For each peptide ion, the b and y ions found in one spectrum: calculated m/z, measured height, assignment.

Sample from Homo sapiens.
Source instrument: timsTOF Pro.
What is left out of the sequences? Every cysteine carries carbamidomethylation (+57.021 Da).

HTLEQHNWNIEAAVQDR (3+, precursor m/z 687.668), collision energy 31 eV
239.114 58 b2
290.146 14 y2
352.198 48 b3
373.683 50 b6++
430.704 48 b7++
481.241 59 b4
517.273 62 y4
523.744 64 b8++
580.765 68 b9++
588.310 100 y5
601.302 51 y10++
609.299 88 b5
637.307 75 b10++
659.347 52 y6
726.853 66 y12++
737.347 70 b12++
746.358 61 b6
788.390 90 y7
822.400 53 b14++
860.401 36 b7
901.474 49 y8
911.945 59 y15++
962.469 32 y16++
1015.517 67 y9
1201.596 27 y10
1315.639 24 y11

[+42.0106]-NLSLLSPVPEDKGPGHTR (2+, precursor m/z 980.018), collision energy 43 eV
357.177 100 b3
470.247 65 y4
470.261 44 b4
752.416 95 y7
867.443 45 y8
1093.538 92 y10
1489.776 53 y14
1489.790 23 b14

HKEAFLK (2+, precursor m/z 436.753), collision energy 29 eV
266.161 100 b2
395.204 67 b3
466.241 82 b4
478.302 53 y4
607.345 80 y5
613.309 98 b5
726.393 63 b6
735.440 51 y6

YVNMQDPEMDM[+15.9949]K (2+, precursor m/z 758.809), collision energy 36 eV
263.139 40 b2
294.148 65 y2
377.182 45 b3
409.175 58 y3
508.222 27 b4
540.216 62 y4
636.281 45 b5
669.258 100 y5
751.308 36 b6
766.311 90 y6
881.338 75 y7
977.403 29 b8
1009.396 21 y8
1140.437 47 y9
1254.480 28 y10

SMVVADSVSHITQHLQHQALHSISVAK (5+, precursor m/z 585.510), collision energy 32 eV
219.080 60 b2
318.148 31 b3
488.254 12 b5
595.836 33 y11++
604.366 49 y6
659.865 44 y12++
716.407 35 y13++
741.425 47 y7
784.936 32 y14++
867.436 42 b16++
899.490 54 y16++
925.547 31 y9
956.032 100 y17++
1053.605 20 y10
1068.077 36 y19++
1190.664 22 y11

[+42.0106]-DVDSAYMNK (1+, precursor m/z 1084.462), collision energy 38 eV
392.196 69 y3
530.209 100 b5
555.260 53 y4
626.297 69 y5
693.273 54 b6
824.313 19 b7
927.424 77 y8

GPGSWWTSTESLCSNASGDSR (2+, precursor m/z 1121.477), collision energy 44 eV
434.199 75 y4
521.231 100 y5
671.294 85 b6
772.341 74 b7
793.344 69 y8
953.374 57 y9
1153.490 20 y11
1470.613 65 y14

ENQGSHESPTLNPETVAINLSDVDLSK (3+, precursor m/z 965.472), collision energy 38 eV
462.256 62 y4
561.324 42 y5
590.765 100 b11++
637.354 62 y12++
647.787 64 b12++
676.351 55 y6
760.834 56 b14++
763.383 52 y7
800.925 81 y15++
811.358 74 b15++
857.947 67 y16++
860.892 16 b16++
869.338 84 b8
876.467 90 y8
896.411 16 b17++
952.953 49 b18++
990.510 45 y9
1066.516 62 b20++
1103.594 45 y10
1174.631 29 y11
1180.523 60 b11
1273.700 36 y12
1294.566 39 b12
1374.747 61 y13
1621.709 49 b15

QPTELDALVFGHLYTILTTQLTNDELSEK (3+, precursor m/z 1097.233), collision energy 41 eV
363.187 54 y3
476.271 80 y4
684.320 70 b6
720.341 28 y6
834.384 56 y7
868.441 51 b8
899.972 79 b16++
935.432 40 y8
1088.560 100 y19++
1176.574 28 y10
1211.629 67 y21++
1361.203 44 y24++
1491.754 50 y13

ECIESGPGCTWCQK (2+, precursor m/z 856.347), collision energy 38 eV
290.081 71 b2
403.165 39 b3
435.202 100 y3
532.207 53 b4
619.239 52 b5
621.281 54 y4
773.313 79 b7
939.381 69 y7
1036.434 94 y8
1093.455 38 y9
1180.487 73 y10
1309.530 9 y11

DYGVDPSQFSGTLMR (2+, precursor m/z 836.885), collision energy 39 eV
306.159 59 y2
336.119 73 b3
435.187 41 b4
520.291 59 y4
550.214 100 b5
577.313 40 y5
647.267 35 b6
664.345 81 y6
734.299 42 b7
811.413 63 y7
862.358 47 b8
939.472 27 y8
1009.426 45 b9
1026.504 20 y9
1123.556 48 y10
1153.480 43 b11
1238.583 65 y11
1337.652 49 y12
1394.673 47 y13

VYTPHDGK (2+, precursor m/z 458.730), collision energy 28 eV
263.139 64 b2
319.161 100 y3
456.220 74 y4
553.273 30 y5
654.321 59 y6

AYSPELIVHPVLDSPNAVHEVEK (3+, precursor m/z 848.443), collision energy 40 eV
322.140 74 b3
504.266 33 y4
511.767 88 y9++
555.283 58 y10++
641.325 100 y5
661.319 54 b6
669.338 59 y12++
718.873 41 y13++
740.394 36 y6
767.399 57 y14++
811.431 49 y7
835.928 32 y15++
873.472 57 b8
885.463 55 y16++
925.474 31 y8
942.005 75 y17++
998.547 48 y18++
1010.531 20 b9
1022.527 41 y9
1063.068 69 y19++
1109.559 49 y10
1111.594 72 y20++
1155.110 33 y21++
1206.652 26 b11
1224.585 35 y11
1337.670 94 y12
1533.791 59 y14

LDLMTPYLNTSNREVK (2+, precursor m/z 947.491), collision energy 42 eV
246.181 30 y2
834.407 17 b7
947.490 100 y8
947.491 99 b8
1162.581 15 b10